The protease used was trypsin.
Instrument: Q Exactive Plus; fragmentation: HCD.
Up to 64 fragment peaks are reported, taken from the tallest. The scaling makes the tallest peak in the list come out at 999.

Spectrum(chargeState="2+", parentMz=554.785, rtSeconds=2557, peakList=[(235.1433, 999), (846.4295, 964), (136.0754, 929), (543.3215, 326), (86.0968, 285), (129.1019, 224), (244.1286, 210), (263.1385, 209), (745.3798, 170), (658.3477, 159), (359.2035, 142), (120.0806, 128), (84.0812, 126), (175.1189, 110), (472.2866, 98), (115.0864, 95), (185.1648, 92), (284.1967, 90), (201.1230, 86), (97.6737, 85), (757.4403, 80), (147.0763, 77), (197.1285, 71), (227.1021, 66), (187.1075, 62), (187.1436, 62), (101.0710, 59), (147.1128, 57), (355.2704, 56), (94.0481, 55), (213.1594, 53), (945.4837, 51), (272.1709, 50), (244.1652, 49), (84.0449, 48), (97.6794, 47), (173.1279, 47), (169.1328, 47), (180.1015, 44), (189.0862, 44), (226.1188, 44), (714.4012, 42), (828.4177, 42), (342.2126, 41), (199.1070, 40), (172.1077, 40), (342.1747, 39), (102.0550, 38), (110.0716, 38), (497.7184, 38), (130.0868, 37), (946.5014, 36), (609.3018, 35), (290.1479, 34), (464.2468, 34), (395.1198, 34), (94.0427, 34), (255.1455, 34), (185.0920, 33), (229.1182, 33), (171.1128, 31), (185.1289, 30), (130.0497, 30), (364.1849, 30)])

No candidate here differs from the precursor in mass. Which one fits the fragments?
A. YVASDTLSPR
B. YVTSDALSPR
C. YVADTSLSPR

Candidate B: YVTSDALSPR.

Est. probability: 99%
Annotated peaks: 175.1189 = y1 | 272.1709 = y2 | 359.2035 = y3 | 472.2866 = y4 | 543.3215 = y5 | 658.3477 = y6 | 745.3798 = y7 | 846.4295 = y8 | 945.4837 = y9 | 263.1385 = b2 | 364.1849 = b3 | 255.1455 = y2-NH3 | 342.1747 = y3-NH3 | 828.4177 = y8-H2O | 464.2468 = y9-H2O^2 | 235.1433 = a2 | 173.1279 = int(VT-CO) | 185.0920 = int(SP) | 185.1289 = int(AL) | 189.0862 = int(TS) | 201.1230 = int(VT) | 86.0968 = imm. L/I | 136.0754 = imm. Y